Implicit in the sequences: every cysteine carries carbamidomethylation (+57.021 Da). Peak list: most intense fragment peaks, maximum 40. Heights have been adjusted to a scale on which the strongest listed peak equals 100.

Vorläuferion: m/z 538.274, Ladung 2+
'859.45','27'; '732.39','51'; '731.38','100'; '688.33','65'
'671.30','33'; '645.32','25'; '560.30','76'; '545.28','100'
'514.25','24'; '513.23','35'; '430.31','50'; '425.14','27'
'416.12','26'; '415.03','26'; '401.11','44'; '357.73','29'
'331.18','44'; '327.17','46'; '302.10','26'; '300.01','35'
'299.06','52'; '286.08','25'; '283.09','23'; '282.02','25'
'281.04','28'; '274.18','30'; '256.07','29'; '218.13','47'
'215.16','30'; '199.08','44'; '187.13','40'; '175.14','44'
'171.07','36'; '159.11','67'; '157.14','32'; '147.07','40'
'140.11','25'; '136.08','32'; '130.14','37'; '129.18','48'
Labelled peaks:
| m/z | ion |
|---|---|
| 147.07 | y1 +K |
| 218.13 | y2 +A |
| 331.18 | y3 +L |
| 430.31 | y4 +V |
| 545.28 | y5 +D |
| 731.38 | y6 +W |
| 859.45 | y8 +GA |
| 274.18 | b3 +ESG |
| 199.08 | b2-H2O |
| 256.07 | b3-H2O |
| 327.17 | b4-H2O |
| 159.11 | immonium W |
| 732.39 | y6 13C |
Top candidate: ESGAWDVLAK
Reliability: 0.99
Modifications: none
Molecular formula: C48H74N12O16
Calculated monoisotopic mass: 1074.5346 Da
Intensity explained: 42%
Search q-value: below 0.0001
Precursor neutral mass: 1074.533 Da

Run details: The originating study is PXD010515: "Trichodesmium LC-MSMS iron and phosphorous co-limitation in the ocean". Species sampled: Trichodesmium erythraeum IMS101. Sample details: strain: IMS101. Cleaved with trypsin. Mass spectrometer: Orbitrap Fusion. Fragment m/z values are accurate only to about 0.5.